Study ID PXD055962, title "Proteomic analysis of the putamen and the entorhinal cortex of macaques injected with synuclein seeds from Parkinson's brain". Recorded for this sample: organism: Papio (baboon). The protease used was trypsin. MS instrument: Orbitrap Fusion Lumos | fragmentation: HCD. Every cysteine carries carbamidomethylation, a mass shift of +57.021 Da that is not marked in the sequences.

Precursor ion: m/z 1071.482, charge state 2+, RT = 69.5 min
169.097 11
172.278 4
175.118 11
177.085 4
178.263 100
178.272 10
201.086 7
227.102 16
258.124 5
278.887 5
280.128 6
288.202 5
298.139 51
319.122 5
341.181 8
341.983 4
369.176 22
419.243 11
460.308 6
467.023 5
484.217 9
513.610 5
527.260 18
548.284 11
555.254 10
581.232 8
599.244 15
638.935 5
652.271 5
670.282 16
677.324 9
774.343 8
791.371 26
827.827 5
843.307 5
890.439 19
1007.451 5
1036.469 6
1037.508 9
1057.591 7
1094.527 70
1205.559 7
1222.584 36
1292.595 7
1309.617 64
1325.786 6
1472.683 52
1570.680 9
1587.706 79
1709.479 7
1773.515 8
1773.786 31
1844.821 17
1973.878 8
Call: APEAWDYSQGFVNEEMIR - secure
Mods: none | Formula: C95H136N24O31S | Intensity explained: 77% | Cleavages seen: 16 of 17 | Protein: NADH-cytochrome b5 reductase (CYB5R3, A0A2I3MHF5) | Location: 339-356 | Order taken from the database: A1-P2
Peak identities: b2 = 169.097; y1 = 175.118; int EA = 201.086; int PE = 227.102; int AW = 258.124; b3-H2O = 280.128; y2 = 288.202; b3 = 298.139; a4 = 341.181; b4 = 369.176; y3 = 419.243; int PEAW = 484.217; a5 = 527.260; y4 = 548.284; b5 = 555.254; int PEAWD = 599.244; b6-H2O = 652.271; b6 = 670.282; y5 = 677.324; y6-NH3 = 774.343; y6 = 791.371; y7 = 890.439; y8 = 1037.508; y9 = 1094.527; y10-NH3 = 1205.559; y10 = 1222.584; y11-NH3 = 1292.595; y11 = 1309.617; y12 = 1472.683; y13-NH3 = 1570.680; y13 = 1587.706; y14 = 1773.786; y15 = 1844.821; y16 = 1973.878